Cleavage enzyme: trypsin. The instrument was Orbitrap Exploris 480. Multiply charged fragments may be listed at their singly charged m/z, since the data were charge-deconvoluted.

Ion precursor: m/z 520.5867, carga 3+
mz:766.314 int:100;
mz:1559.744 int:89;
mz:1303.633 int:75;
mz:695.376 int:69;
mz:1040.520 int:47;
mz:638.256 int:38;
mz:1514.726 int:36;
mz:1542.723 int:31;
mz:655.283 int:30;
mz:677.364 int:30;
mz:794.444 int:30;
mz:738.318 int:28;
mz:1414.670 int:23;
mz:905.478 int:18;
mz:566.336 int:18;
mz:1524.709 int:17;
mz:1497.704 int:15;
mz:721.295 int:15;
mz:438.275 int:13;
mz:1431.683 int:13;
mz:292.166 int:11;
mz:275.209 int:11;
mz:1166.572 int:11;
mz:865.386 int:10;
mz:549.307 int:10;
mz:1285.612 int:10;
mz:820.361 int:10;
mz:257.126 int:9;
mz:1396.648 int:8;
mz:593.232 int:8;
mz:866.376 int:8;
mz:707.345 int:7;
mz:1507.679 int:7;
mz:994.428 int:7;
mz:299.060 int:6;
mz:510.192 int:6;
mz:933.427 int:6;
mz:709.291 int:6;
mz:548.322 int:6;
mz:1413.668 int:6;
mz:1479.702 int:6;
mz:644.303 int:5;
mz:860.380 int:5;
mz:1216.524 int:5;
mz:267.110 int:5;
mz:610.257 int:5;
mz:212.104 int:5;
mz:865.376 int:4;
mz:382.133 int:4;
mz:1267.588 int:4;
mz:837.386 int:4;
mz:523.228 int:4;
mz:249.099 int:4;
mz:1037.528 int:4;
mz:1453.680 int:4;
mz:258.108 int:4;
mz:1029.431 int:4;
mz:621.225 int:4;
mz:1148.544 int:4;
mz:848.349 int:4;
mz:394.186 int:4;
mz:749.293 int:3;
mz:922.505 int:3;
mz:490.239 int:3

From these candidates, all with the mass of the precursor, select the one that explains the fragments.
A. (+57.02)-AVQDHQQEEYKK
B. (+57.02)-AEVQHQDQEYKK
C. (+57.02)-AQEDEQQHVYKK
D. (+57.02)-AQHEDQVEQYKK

Chosen: D ((+57.02)-AQHEDQVEQYKK). b and y ions matched to peaks: 3 for A, 6 for B, 5 for C and 17 for D.

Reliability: fairly confident, 90%
Explained peaks:
internal HE-18 249.099
b2 257.126
internal EQ 258.108
internal HE 267.110
y2 275.209
internal YK 292.166
b3 394.186
y3 438.275
b4 523.228
y4-18 548.322
y4-17 549.307
y4 566.336
a5 610.257
b5-17 621.225
b5 638.256
y5-18 677.364
y5 695.376
y11-18^2 707.345
a6 738.318
b6-17 749.293
b6 766.314
y6 794.444
a7 837.386
b7-17 848.349
b7 865.376
y7-17 905.478
y7 922.505
b8 994.428
y8 1037.528
y9 1166.572
y10-18 1285.612
y10 1303.633
y11-17 1414.670
y11 1431.683
precursor 1559.744